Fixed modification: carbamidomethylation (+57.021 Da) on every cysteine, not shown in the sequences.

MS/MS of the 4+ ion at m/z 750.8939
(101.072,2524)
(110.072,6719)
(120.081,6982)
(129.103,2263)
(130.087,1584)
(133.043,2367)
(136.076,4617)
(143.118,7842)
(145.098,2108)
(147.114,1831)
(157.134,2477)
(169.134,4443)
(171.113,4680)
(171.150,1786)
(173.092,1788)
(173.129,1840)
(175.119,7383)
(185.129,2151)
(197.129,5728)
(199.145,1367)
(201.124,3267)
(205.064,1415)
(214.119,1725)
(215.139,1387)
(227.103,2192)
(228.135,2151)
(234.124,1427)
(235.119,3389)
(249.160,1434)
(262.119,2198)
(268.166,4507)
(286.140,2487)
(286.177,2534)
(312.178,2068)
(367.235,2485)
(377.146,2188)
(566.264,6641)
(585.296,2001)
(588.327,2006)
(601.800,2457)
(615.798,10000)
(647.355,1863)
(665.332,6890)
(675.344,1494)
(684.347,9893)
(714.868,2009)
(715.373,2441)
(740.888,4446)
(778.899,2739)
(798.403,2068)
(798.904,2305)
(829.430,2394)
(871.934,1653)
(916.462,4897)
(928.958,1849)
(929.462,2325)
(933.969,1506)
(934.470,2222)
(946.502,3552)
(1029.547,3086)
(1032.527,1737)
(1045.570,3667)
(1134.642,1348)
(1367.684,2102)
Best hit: GLDIPHVDVVVNFDIPTHSK(+114.04)DYIHR
Estimated confidence: probable, 90%
PTMs: a diglycine remnant of ubiquitin on K20
Precursor error: +7.0 ppm
Cleavages seen: 15 of 24
Measured neutral mass: 2999.546 Da
Assignments: 110.072 = imm(H); 120.081 = imm(F); 136.076 = imm(Y); 143.118 = a2; 171.113 = b2; 171.150 = internal-VV-CO; 175.119 = y1; 199.145 = internal-VV; 214.119 = internal-VN; 234.124 = internal-NF-CO; 235.119 = y5³⁺; 262.119 = internal-NF; 286.140 = b3; 312.178 = y2; 377.146 = internal-NFD; 585.296 = y8²⁺; 588.327 = y4; 647.355 = internal-PHVDVV; 675.344 = y10-H2O²⁺; 684.347 = y10²⁺; 740.888 = y11²⁺; 798.403 = y12²⁺; 798.904 = y12²⁺ iso1; 829.430 = b8-H2O; 871.934 = y13²⁺; 928.958 = y14²⁺; 929.462 = y14²⁺ iso1; 946.502 = b9; 1032.527 = y7; 1045.570 = b10; 1367.684 = y10

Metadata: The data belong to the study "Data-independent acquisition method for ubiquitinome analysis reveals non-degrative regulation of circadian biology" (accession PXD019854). Taxon: Homo sapiens. Conditions of this sample: strain: U2OS; material: cells; treatment: MG132 (proteasome inhibitor); dose: 10 µM; time: 4 h; medium: DMEM with 10% fetal bovine serum; extract: diGly (K-ε-GG) antibody enrichment; fraction: pool P1. Digested with trypsin. Tandem mass spectra were obtained on Q Exactive by means of HCD fragmentation.